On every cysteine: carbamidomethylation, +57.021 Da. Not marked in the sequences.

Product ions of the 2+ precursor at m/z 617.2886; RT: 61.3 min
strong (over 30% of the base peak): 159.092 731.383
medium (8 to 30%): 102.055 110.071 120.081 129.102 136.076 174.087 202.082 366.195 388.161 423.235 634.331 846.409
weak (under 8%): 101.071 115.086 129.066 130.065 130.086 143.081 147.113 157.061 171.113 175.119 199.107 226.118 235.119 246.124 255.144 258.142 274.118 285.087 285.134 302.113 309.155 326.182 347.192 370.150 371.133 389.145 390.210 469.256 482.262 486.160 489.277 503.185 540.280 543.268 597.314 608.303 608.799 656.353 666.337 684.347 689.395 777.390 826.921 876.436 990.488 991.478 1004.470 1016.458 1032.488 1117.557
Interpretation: NSWDPPNPHIG
ID confidence: 99%
Elemental formula: C55H76N16O17; Theoretical neutral mass: 1232.5574 Da; Error: +4.2 ppm; Intensity explained: 57%; Cleavages seen: 6 of 10; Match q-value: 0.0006
Fragment ions:
y3	326.18
y4	423.24
y6	634.33
y7	731.38
y7++	366.20
y8	846.41
y9	1032.49
b2	202.08
b3	388.16
b4	503.19
y2-H2O	171.11
y6-NH3++	309.16
b3-H2O	370.15
b3-NH3	371.13
b4-NH3	486.16
a2	174.09
internal PH	235.12
internal SW-CO	246.12
internal SW	274.12
internal WD	302.11
internal SWD	389.15
internal PPNPH	543.27
internal PPNPHI	656.35
imm H	110.07
imm W	159.09

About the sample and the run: Recorded for this sample: material: tempeh; extract: SDS lysate, S-Trap tryptic peptides. The digestion used trypsin. Acquisition details: instrument Orbitrap Exploris 480, fragmentation HCD.